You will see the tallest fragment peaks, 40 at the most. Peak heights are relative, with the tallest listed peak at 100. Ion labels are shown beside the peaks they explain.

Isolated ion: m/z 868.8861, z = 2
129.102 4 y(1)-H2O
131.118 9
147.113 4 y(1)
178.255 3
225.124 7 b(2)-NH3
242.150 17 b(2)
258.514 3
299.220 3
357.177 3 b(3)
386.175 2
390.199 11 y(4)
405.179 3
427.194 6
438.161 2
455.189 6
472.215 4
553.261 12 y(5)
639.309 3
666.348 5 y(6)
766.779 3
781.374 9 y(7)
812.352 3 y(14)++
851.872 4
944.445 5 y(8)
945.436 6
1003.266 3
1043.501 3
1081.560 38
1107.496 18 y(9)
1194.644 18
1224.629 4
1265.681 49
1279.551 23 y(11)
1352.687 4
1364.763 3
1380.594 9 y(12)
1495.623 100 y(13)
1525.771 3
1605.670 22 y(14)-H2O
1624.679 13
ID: IQN(deam)TGDYYDLYGGEK - confident
Modifications: deamidation on N3
Molecular formula: C77H109N17O29
Mass error: -0.0 ppm
Matched intensity: 56%
Bonds covered: 11 of 14
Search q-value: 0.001
Taxon: Homo sapiens
Observed mass: 1735.758 Da
Order not fixed by the main ion series: G5-D6, G12-E14

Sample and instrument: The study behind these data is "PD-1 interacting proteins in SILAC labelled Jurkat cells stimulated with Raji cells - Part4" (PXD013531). Derived from Homo sapiens. The study identifies proteins that interact with PD-1 in Jurkat T cells expressing Twin-Strep-tagged PD-1 after contact with SILAC heavy-labelled Raji B cells, expressing or lacking PD-L1, that present the superantigen SEE. Cells were analysed before stimulation and after 2 min of stimulation, in three independent replicates. The sample: strain: Jurkat T cells with heavy-labelled Raji B cells; material: PD-1-OST affinity-purified complexes from cell lysate; extract: Strep-Tactin affinity purification. Enzyme used for proteolysis: trypsin. Acquisition was done on Orbitrap Fusion Lumos. Peaks come from MaxQuant's processed lists, in which most multiply charged fragments are given as 1+.